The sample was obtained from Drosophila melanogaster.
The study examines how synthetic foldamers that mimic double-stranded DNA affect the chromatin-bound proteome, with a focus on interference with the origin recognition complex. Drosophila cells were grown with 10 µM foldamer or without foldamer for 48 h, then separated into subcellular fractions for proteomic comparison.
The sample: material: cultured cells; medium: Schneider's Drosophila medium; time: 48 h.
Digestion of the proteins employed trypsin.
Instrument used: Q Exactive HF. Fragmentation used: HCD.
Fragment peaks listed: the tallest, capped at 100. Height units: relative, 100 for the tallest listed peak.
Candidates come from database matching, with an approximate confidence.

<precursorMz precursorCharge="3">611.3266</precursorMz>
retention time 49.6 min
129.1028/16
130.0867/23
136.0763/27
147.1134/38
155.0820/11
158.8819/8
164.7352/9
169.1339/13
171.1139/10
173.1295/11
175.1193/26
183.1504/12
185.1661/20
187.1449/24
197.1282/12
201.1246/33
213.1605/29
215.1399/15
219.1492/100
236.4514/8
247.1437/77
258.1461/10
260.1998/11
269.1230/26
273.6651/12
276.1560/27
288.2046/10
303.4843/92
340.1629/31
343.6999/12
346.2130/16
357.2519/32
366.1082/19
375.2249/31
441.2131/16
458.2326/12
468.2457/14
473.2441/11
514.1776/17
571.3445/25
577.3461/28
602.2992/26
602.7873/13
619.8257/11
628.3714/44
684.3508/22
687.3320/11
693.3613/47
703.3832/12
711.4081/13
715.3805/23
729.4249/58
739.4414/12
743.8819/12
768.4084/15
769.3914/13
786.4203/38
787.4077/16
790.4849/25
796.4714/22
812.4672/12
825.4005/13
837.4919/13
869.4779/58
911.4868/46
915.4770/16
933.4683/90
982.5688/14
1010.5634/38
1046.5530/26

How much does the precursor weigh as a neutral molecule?
1830.958 Da, found by subtracting 1.00728 from the m/z and multiplying the difference by 3.

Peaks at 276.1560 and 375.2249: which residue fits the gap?
The gap is 99.0689, which matches valine (V), residue mass 99.0684.

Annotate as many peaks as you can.
147.1134 (y1), 276.1560 (y2), 375.2249 (y3), 571.3445 (y5), 628.3714 (y6), 729.4249 (y7), 933.4683 (y9), 1046.5530 (y10), 693.3613 (y14^2), 743.8819 (y15^2), 247.1437 (b2), 346.2130 (b3), 715.3805 (b7), 786.4203 (b8), 129.1028 (y1-H2O), 130.0867 (y1-NH3), 258.1461 (y2-H2O), 711.4081 (y7-H2O), 869.4779 (y9-CH4SO), 915.4770 (y9-H2O), 458.2326 (y9-H2O^2), 684.3508 (y14-H2O^2), 768.4084 (b8-H2O), 769.3914 (b8-NH3), 219.1492 (a2), 155.0820 (int. PG), 169.1339 (int. PV-CO), 171.1139 (int. LG), 173.1295 (int. VT-CO), 197.1282 (int. PV), 201.1246 (int. VT), 269.1230 (int. PGN), 340.1629 (int. PGNA)

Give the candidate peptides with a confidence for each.
1. FVVTPGNALGM[+15.9949]TGPVVEK	99%